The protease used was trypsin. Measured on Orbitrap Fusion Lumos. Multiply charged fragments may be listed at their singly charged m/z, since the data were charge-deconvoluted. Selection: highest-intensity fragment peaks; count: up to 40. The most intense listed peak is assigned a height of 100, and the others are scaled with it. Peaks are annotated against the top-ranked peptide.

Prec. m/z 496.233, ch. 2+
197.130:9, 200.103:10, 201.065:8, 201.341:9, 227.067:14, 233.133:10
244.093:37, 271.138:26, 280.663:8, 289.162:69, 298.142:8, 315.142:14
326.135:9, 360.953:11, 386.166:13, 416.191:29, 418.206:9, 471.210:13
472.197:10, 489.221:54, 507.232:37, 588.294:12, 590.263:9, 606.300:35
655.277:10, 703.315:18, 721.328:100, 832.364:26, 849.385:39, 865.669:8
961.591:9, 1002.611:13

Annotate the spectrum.
289.16 (y2+ +NR); 507.23 (y3+ +W(diox)); 606.30 (y4+ +V); 721.33 (y5+ +D); 849.39 (y6+ +Q); 271.14 (b3+ +AAQ); 386.17 (b4+ +D); 489.22 (y3-H2O+); 588.29 (y4-H2O+); 832.36 (y6-NH3+); 416.19 (y6-H2O++); 200.10 (internal AQ); 244.09 (internal QD)

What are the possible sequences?
AAQDVW(diox)NR
Estimated probability: 0.90
Other possibilities: none in contention

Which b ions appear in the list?
b3 and b4.

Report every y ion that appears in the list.
y2, y3, y4, y5 and y6.

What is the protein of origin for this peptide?
Fatty acid synthase subunit beta (FAS1, P07149), residues 1686 to 1693.